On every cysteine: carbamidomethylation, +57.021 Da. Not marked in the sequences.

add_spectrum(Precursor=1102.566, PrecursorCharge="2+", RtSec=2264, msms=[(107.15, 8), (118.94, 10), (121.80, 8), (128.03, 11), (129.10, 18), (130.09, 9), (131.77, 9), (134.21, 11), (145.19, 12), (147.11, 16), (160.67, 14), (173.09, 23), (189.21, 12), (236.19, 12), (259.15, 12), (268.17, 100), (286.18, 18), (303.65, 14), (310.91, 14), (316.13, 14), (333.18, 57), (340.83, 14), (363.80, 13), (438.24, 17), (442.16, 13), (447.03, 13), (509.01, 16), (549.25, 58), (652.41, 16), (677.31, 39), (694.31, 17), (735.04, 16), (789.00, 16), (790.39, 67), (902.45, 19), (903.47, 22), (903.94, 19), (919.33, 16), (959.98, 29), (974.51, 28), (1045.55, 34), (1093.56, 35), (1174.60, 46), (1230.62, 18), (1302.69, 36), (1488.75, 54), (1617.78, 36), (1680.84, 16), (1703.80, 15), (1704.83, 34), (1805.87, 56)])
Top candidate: ATILTSEGEKQ(+0.98)AAILQSEGEK [99%]
Modifications: deamidation on Q11
Molecular formula: C93H158N24O37
Explained intensity: 69%
Bond coverage: 16 of 20
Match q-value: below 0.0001
Residues the ladder does not order: A1-T2, G8-E9, S17-E18, G19-E20
Annotation: 129.10 y1-H2O, 130.09 y1-NH3, 147.11 y1, 173.09 b2, 268.17 b3-H2O, 286.18 b3, 333.18 y3, 549.25 y5, 677.31 y6, 790.39 y7, 902.45 b9, 903.47 y8, 959.98 y18++, 974.51 y9, 1045.55 y10, 1093.56 precursor-H2O++, 1174.60 y11, 1230.62 b12, 1302.69 y12, 1488.75 y14, 1617.78 y15, 1704.83 y16, 1805.87 y17

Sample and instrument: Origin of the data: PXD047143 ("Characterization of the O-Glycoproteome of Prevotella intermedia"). Species of origin: Prevotella intermedia ATCC 25611 = DSM 20706. Recorded for this sample: strain: ATCC 25611. Digestion was done with trypsin. The data come from Orbitrap Fusion Lumos.